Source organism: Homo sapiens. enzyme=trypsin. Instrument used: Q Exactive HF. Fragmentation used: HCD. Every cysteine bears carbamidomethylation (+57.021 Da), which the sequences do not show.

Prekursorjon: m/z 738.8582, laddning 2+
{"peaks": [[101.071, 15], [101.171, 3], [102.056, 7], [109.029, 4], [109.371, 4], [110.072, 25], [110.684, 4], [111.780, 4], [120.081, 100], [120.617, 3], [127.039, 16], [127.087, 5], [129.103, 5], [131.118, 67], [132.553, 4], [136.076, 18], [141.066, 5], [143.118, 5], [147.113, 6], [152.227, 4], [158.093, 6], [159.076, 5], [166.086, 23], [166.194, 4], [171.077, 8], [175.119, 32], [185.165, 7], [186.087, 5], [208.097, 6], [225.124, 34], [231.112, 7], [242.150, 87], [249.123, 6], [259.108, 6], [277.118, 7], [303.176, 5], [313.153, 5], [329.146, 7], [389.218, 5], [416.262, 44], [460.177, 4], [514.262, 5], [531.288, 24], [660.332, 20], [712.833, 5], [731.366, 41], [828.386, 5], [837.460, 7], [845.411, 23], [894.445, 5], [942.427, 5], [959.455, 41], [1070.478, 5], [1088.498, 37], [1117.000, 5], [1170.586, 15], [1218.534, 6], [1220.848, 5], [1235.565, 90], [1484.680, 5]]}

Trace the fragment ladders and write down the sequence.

With a charge of 2+, the precursor at m/z 738.8582 amounts to 1475.702 Da as a neutral molecule.

Starting from water plus a proton (19.018), the y series reads from the C-terminus:
y1 175.119: +156.101 = R
y2 303.176: +128.057 = Q
y3 416.262: +113.086 = L/I
y4 531.288: +115.026 = D
y5 660.332: +129.044 = E
y6 731.366: +71.034 = A
y7 845.411: +114.045 = N
y8 959.455: +114.044 = N
y9 1088.498: +129.043 = E
y10 1235.565: +147.067 = F
The gap from the last y ion to the whole peptide (MH+) is 241.14, which corresponds to perhaps L/I + Q (order unknown)

b-ion ladder, read starting at the N-terminus, from a single proton (1.007):
b2 242.150: +241.143 = perhaps L/I + Q (order unknown)
b3 389.218: +147.068 = F

Putting the steps together: [241.143 Da]FENNAEDLQR. This is not a full sequence. Any L could be I.

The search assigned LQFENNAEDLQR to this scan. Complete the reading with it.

LQ accounts for the 241.143 gap (calc. 241.143).
The whole peptide comes to 1475.700 Da, against 1475.702 measured.

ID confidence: firm
Peak assignments: 101.071 is Imm-Q | 102.056 is Imm-E | 120.081 is Imm-F | 158.093 is y1-NH3 | 175.119 is y1 | 186.087 is internal NA | 225.124 is b2-NH3 | 242.150 is b2 | 249.123 is internal FE-CO | 259.108 is internal FE-H2O | 277.118 is internal FE | 303.176 is y2 | 389.218 is b3 | 416.262 is y3 | 514.262 is y4-NH3 | 531.288 is y4 | 660.332 is y5 | 731.366 is y6 | 828.386 is y7-NH3 | 845.411 is y7 | 942.427 is y8-NH3 | 959.455 is y8 | 1070.478 is y9-H2O | 1088.498 is y9 | 1218.534 is y10-NH3 | 1235.565 is y10